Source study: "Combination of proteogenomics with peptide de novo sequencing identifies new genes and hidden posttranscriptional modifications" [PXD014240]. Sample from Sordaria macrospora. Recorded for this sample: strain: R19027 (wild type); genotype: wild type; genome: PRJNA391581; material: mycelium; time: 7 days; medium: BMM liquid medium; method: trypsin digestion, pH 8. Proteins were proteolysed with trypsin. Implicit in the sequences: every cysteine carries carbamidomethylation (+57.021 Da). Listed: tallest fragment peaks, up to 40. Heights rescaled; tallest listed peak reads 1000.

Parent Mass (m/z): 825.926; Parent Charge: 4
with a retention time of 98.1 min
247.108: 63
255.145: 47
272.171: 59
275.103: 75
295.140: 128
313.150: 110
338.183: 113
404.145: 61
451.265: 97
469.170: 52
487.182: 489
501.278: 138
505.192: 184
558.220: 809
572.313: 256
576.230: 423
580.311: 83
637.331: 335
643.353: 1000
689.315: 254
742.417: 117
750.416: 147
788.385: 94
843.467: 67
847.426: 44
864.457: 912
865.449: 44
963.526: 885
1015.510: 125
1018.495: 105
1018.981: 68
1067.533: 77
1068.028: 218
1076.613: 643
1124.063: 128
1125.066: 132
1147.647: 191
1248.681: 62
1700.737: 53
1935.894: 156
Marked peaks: 255.15: y2-NH3; 272.17: y2; 295.14: int(PNT-H2O); 313.15: int(PNT); 501.28: y4; 572.31: y5; 643.35: y6; 742.42: y7; 843.47: y8; 1067.53: b19++; 1124.06: b20++; 1935.89: b17
Suggested sequence: ATSNAENHDAFEWLIVHVVIPNTVAATQPR
Confidence in the match: 0.90
Formula: C147H226N42O45
Explained intensity: 25%
Bond coverage: 9 of 29
Species: Sordaria macrospora
Order not fixed by the main ion series: A1-H17, P21-N22, T27-Q28, P29-R30